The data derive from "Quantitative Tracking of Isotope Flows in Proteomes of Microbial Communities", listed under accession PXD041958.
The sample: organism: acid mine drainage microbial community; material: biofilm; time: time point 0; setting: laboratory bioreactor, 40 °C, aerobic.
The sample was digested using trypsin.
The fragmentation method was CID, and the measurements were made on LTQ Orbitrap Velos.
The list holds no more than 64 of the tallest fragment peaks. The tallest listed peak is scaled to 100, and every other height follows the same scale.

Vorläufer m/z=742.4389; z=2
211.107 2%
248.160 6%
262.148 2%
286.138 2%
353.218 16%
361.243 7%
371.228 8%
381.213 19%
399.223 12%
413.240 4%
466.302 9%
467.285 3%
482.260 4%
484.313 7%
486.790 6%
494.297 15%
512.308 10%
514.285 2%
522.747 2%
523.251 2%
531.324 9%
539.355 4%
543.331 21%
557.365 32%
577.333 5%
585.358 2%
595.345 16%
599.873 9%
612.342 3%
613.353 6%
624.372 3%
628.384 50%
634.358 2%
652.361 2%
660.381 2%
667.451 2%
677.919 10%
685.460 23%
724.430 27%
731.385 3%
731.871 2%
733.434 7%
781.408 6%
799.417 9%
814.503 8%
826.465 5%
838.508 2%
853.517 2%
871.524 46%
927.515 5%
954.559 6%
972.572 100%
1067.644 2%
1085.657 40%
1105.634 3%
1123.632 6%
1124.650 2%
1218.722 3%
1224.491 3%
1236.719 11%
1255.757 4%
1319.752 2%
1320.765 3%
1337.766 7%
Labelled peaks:
  211.107 b2-H2O
  248.160 y2
  286.138 b3
  361.243 y3
  371.228 a4
  381.213 b4-H2O
  399.223 b4
  484.313 a5
  486.790 y9 2+
  494.297 b5-H2O
  512.308 b5
  539.355 y5-H2O
  543.331 y10 2+
  557.365 y5
  585.358 a6
  595.345 b6-H2O
  599.873 y11 2+
  613.353 b6
  628.384 y12 2+
  652.361 b7-H2O
  660.381 b13-H2O 2+
  667.451 y6-H2O
  677.919 y13 2+
  685.460 y6
  733.434 prec-H2O 2+
  781.408 b8-H2O
  799.417 b8
  814.503 y7
  853.517 y8-H2O
  871.524 y8
  927.515 b9
  954.559 y9-H2O
  972.572 y9
  1067.644 y10-H2O
  1085.657 y10
  1105.634 b11-H2O
  1123.632 b11
  1236.719 b12
  1255.757 y12
  1319.752 b13-H2O
  1320.765 b13-H2O M+1
  1337.766 b13
Plausible peptides:
* EVGLITGQ[Deamidated]KPVLTK	99%
PTMs: deamidation on Q8
Elemental formula: C67H118N16O21
Monoisotopic mass: 1482.8657 Da
Intensity explained: 83%
Backbone bonds with an ion: 12 of 13
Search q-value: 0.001
Observed mass: 1482.863 Da
Order taken from the database: P10-V11